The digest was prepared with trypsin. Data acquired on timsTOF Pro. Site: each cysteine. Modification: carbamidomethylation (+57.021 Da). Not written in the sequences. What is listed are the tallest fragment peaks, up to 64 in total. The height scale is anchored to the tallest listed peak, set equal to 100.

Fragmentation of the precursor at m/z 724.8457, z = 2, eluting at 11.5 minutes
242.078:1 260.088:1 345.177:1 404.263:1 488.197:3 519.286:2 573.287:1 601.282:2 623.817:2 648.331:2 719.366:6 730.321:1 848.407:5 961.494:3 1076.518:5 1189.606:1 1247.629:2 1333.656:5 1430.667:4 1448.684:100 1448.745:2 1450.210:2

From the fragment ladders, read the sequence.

Precursor m/z = 724.8457, charge = 2+, neutral mass = 1447.677 Da.

y series, reading in from the C-terminus, initial value water plus a proton (19.018):
y 404.263: +385.245 = residues not identified by this step
y 519.286: +115.023 = D
y 648.331: +129.045 = E
y 719.366: +71.035 = A
y 848.407: +129.041 = E
y 961.494: +113.087 = L/I
y 1076.518: +115.024 = D
y 1189.606: +113.088 = L/I
y 1333.656: +144.050 = maybe G + S; order not shown
Going from the last y ion to the whole peptide (MH+): 115.03 = D

Stepping through the b ions from the N-terminus, beginning from a proton (1.007):
b 260.088: +259.081 = maybe C(+57.02) + V, or M + Q; order not shown
b 488.197: +228.109 = maybe D + L/I, or E + V, or M + P; order not shown
b 601.282: +113.085 = L/I
b 730.321: +129.039 = E

Reading, N- to C-terminus: D[gap 144.050]LDLEAED[gap 385.245] (unresolved stretches are given as masses). Any L could be I.

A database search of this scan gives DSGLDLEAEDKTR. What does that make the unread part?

144.050 = SG (calculated 144.053)
385.245 = KTR (calculated 385.244)
Peptide mass: 1447.679 Da (calculated).

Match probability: 0.99
Annotated peaks: 1448.68 [p]; 719.37 [y6]; 1076.52 [y9]; 1333.66 [y12]; 848.41 [y7]; 488.20 [b5]; 961.49 [y8]; 623.82 [y11 2+]; 519.29 [y4]; 601.28 [b6]; 648.33 [y5]; 730.32 [b7]; 1189.61 [y10]; 404.26 [y3]; 260.09 [b3]; 345.18 [int(DKT)]; 573.29 [a6]; 242.08 [b3-H2O]